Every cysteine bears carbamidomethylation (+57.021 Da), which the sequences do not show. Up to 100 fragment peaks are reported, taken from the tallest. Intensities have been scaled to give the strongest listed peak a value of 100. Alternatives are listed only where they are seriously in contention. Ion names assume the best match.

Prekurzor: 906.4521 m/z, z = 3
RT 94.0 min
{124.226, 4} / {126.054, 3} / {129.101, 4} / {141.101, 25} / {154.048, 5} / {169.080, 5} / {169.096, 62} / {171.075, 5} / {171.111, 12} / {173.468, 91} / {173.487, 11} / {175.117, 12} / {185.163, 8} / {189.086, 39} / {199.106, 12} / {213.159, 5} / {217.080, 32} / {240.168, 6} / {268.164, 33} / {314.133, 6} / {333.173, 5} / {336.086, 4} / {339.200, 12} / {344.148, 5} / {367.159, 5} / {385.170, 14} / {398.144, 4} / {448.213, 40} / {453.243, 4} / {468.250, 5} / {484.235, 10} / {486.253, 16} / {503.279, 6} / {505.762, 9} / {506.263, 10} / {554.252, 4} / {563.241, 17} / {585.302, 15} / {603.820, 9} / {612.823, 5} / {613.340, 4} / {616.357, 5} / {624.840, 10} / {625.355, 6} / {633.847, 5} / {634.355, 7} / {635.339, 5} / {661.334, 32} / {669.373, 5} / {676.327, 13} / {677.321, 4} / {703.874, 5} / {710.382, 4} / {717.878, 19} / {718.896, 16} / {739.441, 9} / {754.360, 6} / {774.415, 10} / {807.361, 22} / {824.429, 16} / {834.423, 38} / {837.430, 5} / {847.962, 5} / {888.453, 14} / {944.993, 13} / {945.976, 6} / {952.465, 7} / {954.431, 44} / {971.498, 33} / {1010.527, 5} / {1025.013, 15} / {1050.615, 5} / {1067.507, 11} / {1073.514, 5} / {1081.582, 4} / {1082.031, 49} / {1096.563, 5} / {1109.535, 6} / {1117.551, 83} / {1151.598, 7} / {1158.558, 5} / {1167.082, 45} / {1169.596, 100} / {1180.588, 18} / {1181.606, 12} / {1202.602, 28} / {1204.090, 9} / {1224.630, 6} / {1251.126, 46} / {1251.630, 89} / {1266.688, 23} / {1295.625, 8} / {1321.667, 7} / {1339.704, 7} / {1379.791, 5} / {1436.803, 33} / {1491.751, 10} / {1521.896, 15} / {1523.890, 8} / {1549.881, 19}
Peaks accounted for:
175.117: y1
448.213: y4
563.241: y5
676.327: y6
807.361: y7
954.431: y8
1067.507: y9
1180.588: y10
1295.625: y11
1491.751: y13
824.429: y14++
888.453: y15++
944.993: y16++
1025.013: y17++
1082.031: y18++
1117.551: y19++
1167.082: y20++
1202.602: y21++
1251.126: y22++
834.423: y22+++
217.080: b2
314.133: b3
385.170: b4
484.235: b5
1073.514: y18-NH3++
1158.558: y20-NH3++
367.159: b4-H2O
189.086: a2
268.164: int. PAV
339.200: int. PAVA
453.243: int. PAVAN
468.250: int. RPVD
1251.630: y22++ M+1
Proposed peptide: SEPAVANCIQRPVDIIFMLDGSER
Posterior probability: 99%
Mods: only the fixed ones
Monoisotopic mass: 2716.3313 Da
Explained intensity: 49%
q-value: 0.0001
Precursor neutral mass: 2716.334 Da
Residues whose order the peaks leave open: S1-E2, P12-V13, G21-E23

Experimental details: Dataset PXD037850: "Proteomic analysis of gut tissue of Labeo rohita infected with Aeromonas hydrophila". Biological source: Labeo rohita. The proteins were cleaved with trypsin. Mass spectrometer: Orbitrap Fusion. Fragmentation method: HCD.